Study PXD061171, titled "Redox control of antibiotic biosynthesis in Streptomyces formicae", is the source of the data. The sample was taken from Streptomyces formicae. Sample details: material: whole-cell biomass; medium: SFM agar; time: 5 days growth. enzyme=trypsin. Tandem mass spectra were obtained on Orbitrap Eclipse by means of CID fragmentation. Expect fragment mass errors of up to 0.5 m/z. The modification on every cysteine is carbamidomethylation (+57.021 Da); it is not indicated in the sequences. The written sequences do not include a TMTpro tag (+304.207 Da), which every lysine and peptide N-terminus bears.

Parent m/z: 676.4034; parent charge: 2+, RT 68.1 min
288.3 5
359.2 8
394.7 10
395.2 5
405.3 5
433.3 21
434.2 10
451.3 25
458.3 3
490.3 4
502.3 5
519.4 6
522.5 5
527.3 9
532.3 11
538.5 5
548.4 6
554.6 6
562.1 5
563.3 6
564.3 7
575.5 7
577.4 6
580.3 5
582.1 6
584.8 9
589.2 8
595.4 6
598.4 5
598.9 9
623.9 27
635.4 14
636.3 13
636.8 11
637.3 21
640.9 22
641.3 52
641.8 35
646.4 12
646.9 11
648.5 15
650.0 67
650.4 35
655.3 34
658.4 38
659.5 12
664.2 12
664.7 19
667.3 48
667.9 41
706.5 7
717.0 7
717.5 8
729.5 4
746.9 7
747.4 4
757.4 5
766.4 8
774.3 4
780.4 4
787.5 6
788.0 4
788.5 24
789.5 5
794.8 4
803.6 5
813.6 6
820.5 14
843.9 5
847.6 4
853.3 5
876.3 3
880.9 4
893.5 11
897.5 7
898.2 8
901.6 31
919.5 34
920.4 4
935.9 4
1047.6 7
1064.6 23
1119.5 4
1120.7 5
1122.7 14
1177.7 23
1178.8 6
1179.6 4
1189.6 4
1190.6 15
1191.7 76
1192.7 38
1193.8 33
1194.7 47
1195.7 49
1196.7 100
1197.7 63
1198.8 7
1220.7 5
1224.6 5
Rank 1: QVNAALYLR
Est. probability: 99%
Mods: only the fixed ones
Molecular formula: C55[13C]7H103N15[15N]2O16
Calculated mass: 1350.7944 Da
Precursor error: -1.6 ppm
Intensity explained: 22%
Cleavages seen: 8 of 8
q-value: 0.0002
Organism: Streptomyces formicae
Order not fixed by the main ion series: none
Peak labels:
288.3 y2
451.3 y3
564.3 y4
635.4 y5
706.5 y6
820.5 y7
919.5 y8
433.3 b1
532.3 b2
646.4 b3
717.5 b4
788.5 b5
901.6 b6
1064.6 b7
1177.7 b8
1047.6 b7-NH3
405.3 a1
667.3 precursor-H2O++
789.5 b5 M+1
920.4 y8 M+1
1178.8 b8 M+1